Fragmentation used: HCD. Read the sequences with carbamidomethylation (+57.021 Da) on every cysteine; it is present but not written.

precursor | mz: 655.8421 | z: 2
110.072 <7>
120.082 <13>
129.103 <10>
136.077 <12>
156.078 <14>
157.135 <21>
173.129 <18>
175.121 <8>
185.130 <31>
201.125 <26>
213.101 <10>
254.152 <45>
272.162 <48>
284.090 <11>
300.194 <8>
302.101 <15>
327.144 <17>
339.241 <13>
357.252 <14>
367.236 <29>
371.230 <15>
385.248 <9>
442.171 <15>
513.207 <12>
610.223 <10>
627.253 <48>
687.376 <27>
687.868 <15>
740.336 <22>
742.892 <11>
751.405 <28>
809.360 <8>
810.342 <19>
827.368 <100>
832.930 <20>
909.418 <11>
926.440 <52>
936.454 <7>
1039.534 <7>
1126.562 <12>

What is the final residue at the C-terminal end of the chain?
That is histidine (H).

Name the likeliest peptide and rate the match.
LASLVSINADNGH
Confidence: 99%
Competing matches: nothing close

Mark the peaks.
immonium H 110.072
y1 156.078
a2 157.135
int. SL-CO 173.129
b2 185.130
int. SL 201.125
y2 213.101
b3-H2O 254.152
b3 272.162
int. SLV 300.194
y3 327.144
a4 357.252
b4-H2O 367.236
int. ASLV 371.230
b4 385.248
y4 442.171
y5 513.207
y6-NH3 610.223
y6 627.253
y7 740.336
y8-H2O 809.360
y8-NH3 810.342
y8 827.368
y9-NH3 909.418
y9 926.440
y10 1039.534
y11 1126.562

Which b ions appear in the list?
b2, b3 and b4.

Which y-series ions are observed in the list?
y1, y2, y3, y4, y5, y6, y7, y8, y9, y10 and y11.

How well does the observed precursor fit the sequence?
By calculation the m/z is 655.8386, which means an error of +5.4 ppm.

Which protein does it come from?
Protocadherin beta-16 (PCDHB16, Q9NRJ7), residues 500 to 512; the same sequence is also encoded elsewhere (other genes: 8).